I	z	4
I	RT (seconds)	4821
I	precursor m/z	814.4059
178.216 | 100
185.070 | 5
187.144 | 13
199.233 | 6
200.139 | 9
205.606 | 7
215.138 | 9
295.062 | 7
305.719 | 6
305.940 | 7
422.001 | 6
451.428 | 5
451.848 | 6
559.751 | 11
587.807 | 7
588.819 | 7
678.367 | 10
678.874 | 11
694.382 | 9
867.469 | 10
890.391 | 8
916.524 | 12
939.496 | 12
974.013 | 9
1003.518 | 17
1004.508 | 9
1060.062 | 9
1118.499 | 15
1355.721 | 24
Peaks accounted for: 890.39 is y7 | 1118.50 is y9 | 559.75 is y9 2+ | 939.50 is b9 | 694.38 is b13 2+ | 867.47 is b16-NH3 2+ | 1003.52 is b18-H2O 2+ | 1060.06 is b19-H2O 2+ | 200.14 is a2
Proposed peptide: NIGSNRPLSPHITIYSWSLPMAM(ox)SIC(cam)HR 0.40; NIGSNRPLSPHITIYSWSLPM(ox)AMSIC(cam)HR 0.20
Observed mass: 3253.594 Da

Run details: Organism(s): Homo sapiens. The sample: strain: HEK293T; material: cells; genotype: mysterin RING finger and RZ finger mutant (H4014N/H4509A) overexpression; extract: K-ε-GG ubiquitin remnant peptide enrichment. Proteolytic enzyme: trypsin. MS instrument: Orbitrap Fusion Lumos | fragmentation: HCD.